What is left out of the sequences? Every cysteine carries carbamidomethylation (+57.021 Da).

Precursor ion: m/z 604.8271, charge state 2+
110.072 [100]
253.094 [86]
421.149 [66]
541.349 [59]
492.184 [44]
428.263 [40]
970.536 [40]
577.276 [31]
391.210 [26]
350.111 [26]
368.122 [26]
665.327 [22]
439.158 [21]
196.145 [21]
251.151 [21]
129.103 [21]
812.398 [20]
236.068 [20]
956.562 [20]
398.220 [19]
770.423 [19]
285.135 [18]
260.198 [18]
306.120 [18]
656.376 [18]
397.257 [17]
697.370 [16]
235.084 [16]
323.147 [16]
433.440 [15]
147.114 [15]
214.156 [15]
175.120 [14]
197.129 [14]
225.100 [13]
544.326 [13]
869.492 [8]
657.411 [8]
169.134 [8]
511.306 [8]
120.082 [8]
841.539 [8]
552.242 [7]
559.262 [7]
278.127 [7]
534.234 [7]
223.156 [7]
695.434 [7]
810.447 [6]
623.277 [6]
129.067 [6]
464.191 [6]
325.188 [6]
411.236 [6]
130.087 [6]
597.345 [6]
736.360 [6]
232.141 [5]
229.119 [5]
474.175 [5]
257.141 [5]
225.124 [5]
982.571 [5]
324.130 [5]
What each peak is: y1 +K 147.114, y2 +L 260.198, y3 +H 397.257, y4 +F 544.326, y5 +L 657.411, y7 +AL 841.539, y8 +D 956.562, b2 +DH 253.094, b3 +D 368.122, b4 +A 439.158, b5 +L 552.242, b6 +L 665.327, b7 +F 812.398, y1-H2O 129.103, y1-NH3 130.087, b2-H2O 235.084, b3-H2O 350.111, b4-H2O 421.149, b5-H2O 534.234, a2 225.100, internal HL-CO 223.156, internal HL 251.151, internal FH-CO 257.141, internal FH 285.135, internal HDA 324.130, internal LFH 398.220, internal LLFH 511.306, Imm-H 110.072, Imm-F 120.082
Shortlist:
1. DHDALLFHLK, probability 99%
Modifications: none
Molecular formula: C56H85N15O15
Error: +3.9 ppm
Explained intensity: 54%
Protein match: Asialoglycoprotein receptor 2 (ASGR2, P07307)
Position in protein: 142-151
Protein's organism: Homo sapiens
Measured neutral mass: 1207.640 Da

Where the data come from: The sample material stems from Homo sapiens. For these spectra the fragmentation method was HCD.